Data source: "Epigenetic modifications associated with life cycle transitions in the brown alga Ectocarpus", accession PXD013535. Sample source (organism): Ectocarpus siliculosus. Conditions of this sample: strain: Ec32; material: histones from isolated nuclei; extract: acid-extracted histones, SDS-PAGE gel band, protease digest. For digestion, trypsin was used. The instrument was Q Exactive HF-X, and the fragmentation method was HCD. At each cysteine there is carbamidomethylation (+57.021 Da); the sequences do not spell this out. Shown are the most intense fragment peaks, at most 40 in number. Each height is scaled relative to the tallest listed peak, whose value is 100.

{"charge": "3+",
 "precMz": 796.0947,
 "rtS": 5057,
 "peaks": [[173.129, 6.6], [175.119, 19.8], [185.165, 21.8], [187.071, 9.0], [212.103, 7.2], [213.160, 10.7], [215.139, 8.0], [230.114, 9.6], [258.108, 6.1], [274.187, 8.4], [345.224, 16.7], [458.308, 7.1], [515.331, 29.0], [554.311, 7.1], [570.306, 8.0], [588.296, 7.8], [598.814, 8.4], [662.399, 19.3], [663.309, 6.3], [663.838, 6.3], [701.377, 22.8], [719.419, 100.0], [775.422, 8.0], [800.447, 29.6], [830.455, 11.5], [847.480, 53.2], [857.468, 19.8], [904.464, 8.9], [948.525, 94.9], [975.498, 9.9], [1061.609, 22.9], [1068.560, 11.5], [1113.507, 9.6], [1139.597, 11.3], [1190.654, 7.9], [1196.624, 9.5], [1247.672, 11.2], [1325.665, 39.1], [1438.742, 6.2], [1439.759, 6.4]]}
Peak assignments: 175.119 = y1 +R | 274.187 = y2 +V | 345.224 = y3 +A | 458.308 = y4 +L | 515.331 = y5 +G | 662.399 = y6 +F | 719.419 = y7 +G | 847.480 = y8 +Q | 948.525 = y9 +T | 1061.609 = y10 +I | 1190.654 = y11 +E | 1247.672 = y12 +G | 213.160 = b2 +VI | 554.311 = b5 +GFH | 701.377 = b6 +F | 800.447 = b7 +V | 857.468 = b8 +G | 1068.560 = b10 +PN | 1139.597 = b11 +A | 570.306 = b11++ | 1196.624 = b12 +G | 598.814 = b12++ | 1325.665 = b13 +E | 1438.742 = b14 +I | 830.455 = y8-NH3 | 185.165 = a2 | 187.071 = int(GE) | 212.103 = int(PN) | 215.139 = int(IT) | 230.114 = int(TQ) | 258.108 = int(AGE)
Peptide matches:
1) VIGFHFVGPNAGEITQGFGLAVR (confidence 99%)
PTMs: none; Mass error: +1.2 ppm; Bond coverage: 18 of 22; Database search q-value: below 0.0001; Taxon: Ectocarpus siliculosus; Measured neutral mass: 2385.262 Da